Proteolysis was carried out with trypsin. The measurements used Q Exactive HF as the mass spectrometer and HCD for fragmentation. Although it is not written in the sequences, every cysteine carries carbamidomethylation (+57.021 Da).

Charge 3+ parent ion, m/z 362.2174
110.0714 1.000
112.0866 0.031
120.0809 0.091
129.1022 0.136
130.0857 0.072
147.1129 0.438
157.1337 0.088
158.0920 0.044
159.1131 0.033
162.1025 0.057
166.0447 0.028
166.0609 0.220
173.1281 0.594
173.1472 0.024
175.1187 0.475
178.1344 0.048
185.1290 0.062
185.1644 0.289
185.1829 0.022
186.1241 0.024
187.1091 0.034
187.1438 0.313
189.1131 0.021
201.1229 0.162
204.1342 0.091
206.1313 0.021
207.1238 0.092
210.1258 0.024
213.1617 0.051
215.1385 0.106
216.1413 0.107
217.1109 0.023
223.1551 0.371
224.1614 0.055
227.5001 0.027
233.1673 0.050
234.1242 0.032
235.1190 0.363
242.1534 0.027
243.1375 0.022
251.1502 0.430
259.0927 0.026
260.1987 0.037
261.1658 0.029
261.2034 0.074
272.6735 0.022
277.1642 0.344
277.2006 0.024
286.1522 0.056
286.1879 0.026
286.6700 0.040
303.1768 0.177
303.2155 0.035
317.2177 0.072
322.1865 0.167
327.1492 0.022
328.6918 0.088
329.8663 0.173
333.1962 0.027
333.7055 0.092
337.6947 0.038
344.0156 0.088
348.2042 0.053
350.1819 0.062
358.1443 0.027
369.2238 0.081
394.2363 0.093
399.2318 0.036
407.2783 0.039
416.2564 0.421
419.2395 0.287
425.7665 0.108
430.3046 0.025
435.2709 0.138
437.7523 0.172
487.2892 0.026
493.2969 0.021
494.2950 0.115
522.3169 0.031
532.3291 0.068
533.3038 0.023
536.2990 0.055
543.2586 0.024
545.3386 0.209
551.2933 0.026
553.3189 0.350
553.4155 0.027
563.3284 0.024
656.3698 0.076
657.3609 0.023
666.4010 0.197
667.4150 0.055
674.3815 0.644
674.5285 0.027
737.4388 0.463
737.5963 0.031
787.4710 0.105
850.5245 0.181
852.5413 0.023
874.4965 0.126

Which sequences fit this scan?
PHLAIHLQR (0.99)

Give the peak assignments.
ion	m/z
imm. H	110.0714
imm. R-NH3	112.0866
int. LA-CO	157.1337
y1-NH3	158.0920
y1	175.1187
int. LA	185.1290
a2	207.1238
b4^2	210.1258
b2-H2O	217.1109
int. HL-CO	223.1551
b2	235.1190
int. HL	251.1502
y4^2	277.1642
y2-NH3	286.1522
y2	303.1768
int. HLA	322.1865
y8^3	329.8663
y5^2	333.7055
b3	348.2042
y6^2	369.2238
y3-NH3	399.2318
y3	416.2564
b4	419.2395
y7^2	425.7665
int. HLAI	435.2709
y8^2	494.2950
b5	532.3291
y4-NH3	536.2990
y4	553.3189
y5	666.4010
y6	737.4388
y7	850.5245